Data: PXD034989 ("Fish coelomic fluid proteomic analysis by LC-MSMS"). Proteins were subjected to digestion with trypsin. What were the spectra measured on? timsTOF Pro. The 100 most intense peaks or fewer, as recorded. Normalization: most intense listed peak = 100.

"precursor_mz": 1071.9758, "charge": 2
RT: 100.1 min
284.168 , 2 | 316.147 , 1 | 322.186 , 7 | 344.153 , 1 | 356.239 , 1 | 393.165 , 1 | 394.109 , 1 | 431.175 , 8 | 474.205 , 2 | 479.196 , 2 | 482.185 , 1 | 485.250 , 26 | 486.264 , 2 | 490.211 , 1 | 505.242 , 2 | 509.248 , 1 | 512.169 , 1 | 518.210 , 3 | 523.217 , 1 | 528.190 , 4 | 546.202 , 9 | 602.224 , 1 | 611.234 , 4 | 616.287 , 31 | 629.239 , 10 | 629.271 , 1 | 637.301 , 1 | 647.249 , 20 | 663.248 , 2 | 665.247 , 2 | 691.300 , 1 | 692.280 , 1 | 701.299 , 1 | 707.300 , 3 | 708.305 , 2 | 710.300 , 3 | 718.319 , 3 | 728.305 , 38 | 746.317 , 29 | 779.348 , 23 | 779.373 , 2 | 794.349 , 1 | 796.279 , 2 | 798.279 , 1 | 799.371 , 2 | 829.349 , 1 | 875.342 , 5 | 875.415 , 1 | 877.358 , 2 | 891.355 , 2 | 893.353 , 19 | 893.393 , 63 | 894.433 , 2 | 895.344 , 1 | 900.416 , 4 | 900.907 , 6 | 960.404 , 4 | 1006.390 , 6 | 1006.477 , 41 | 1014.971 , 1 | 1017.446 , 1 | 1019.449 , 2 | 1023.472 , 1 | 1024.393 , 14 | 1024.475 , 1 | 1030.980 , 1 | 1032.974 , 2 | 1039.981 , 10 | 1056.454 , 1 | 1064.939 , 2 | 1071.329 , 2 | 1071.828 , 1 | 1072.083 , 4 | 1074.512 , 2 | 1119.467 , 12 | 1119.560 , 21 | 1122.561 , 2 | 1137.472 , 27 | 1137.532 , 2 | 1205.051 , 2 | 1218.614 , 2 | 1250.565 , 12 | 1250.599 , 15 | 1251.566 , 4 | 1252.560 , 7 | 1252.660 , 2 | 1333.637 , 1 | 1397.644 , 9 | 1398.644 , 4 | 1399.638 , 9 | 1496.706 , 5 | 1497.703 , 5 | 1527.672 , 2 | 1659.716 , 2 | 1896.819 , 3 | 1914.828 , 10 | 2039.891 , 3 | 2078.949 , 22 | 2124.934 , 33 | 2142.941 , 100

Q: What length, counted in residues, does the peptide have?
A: It has 17 residues.

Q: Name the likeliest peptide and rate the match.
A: DLDSDTVM[Oxidation]MLINYMYFR
Match probability: 99%

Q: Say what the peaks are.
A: y2 322.186, y3 485.250, y4 616.287, y5 779.348, y6 893.393, y7 1006.477, y8 1119.560, y9 1250.599, y10 1397.644, y11 1496.706, y12 2+ 799.371, y14 2+ 900.416, y15 1914.828, b4 431.175, b5 546.202, b6 647.249, b7 746.317, b8 893.353, b9 1024.393, b10 1137.472, b11 1250.565, b13 1527.672, y10-CH4SO 1333.637, y15-H2O 1896.819, b5-H2O 528.190, b6-H2O 629.239, b7-H2O 728.305, b8-CH4SO 829.349, b8-H2O 875.342, b9-H2O 1006.390, b10-H2O 1119.467, a3 316.147, a5 518.210, a7 718.319, precursor-CH4SO 2+ 1039.981, precursor 2142.941, int TVM[Oxidation]M 479.196, b11 isotope 1251.566, y10 isotope 1398.644, y11 isotope 1497.703